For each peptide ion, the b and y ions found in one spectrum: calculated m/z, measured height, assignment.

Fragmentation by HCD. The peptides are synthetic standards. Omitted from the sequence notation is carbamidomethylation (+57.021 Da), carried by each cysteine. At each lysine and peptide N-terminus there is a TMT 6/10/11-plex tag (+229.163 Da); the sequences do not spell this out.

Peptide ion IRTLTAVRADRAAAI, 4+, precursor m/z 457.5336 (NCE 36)
```text
132.102		73 (y1)
203.139		26 (y2)
250.181		51 (b2 2+)
300.705		11 (b3 2+)
343.254		22 (b1)
357.247		4 (b4 2+)
380.919		38 (b8 3+)
404.598		5 (b9 3+)
407.771		11 (b5 2+)
422.243		4 (y8 2+)
442.940		67 (b10 3+)
443.290		89 (b6 2+)
492.824		13 (b7 2+)
495.627		6 (y14 3+)
507.296		40 (y10 2+)
557.820		100 (y11 2+)
566.011		11 (b14 3+)
614.362		20 (y12 2+)
616.341		6 (y6)
663.906		5 (b10 2+)
664.886		22 (y13 2+)
687.378		15 (y7)
```

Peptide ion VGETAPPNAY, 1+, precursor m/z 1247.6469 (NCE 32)
```text
329.239		10 (b1)
367.161		1 (y3)
386.260		4 (b2)
464.214		12 (y4)
515.303		27 (b3)
561.267		100 (y5)
616.350		62 (b4)
632.304		2 (y6)
687.387		81 (b5)
784.440		14 (b6)
995.536		11 (b8)
1066.573		7 (b9)
```

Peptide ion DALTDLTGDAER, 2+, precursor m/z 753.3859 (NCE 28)
```text
175.119		40 (y1)
304.162		2 (y2)
345.197		33 (b1)
375.199		100 (y3)
416.234		17 (b2)
490.226		2 (y4)
529.318		19 (b3)
547.247		3 (y5)
630.366		7 (b4)
648.295		4 (y6)
745.393		62 (b5)
761.379		49 (y7)
858.477		9 (b6)
876.406		4 (y8)
959.525		5 (b7)
977.453		9 (y9)
1016.546		1 (b8)
1090.537		5 (y10)
1131.573		29 (b9)
1161.575		11 (y11)
1202.610		3 (b10)
1331.653		8 (b11)
```

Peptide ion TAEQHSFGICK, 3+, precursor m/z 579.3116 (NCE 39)
```text
268.657		3 (y2 2+)
331.218		13 (b1)
376.276		36 (y1)
398.711		41 (b5 2+)
402.255		25 (b2)
442.227		35 (b6 2+)
515.761		2 (b7 2+)
531.298		74 (b3)
536.306		70 (y2)
544.272		13 (b8 2+)
649.390		11 (y3)
659.356		100 (b4)
706.412		39 (y4)
796.415		4 (b5)
853.480		17 (y5)
883.447		1 (b6)
940.512		11 (y6)
```

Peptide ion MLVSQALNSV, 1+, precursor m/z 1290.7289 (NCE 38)
```text
361.211		86 (b1)
474.295		100 (b2)
573.363		59 (b3)
660.395		34 (b4)
788.454		41 (b5)
859.491		32 (b6)
972.575		6 (b7)
1086.618		4 (b8)
```

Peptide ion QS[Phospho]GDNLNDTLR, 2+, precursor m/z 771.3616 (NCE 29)
```text
175.119		56 (y1)
288.203		13 (y2)
358.229		42 (b1)
389.251		100 (y3)
504.278		6 (y4)
525.227		10 (b2)
618.321		12 (y5)
697.276		23 (b4)
811.318		9 (b5)
845.448		64 (y7)
924.403		7 (b6)
1017.496		69 (y9)
1153.472		15 (b8)
```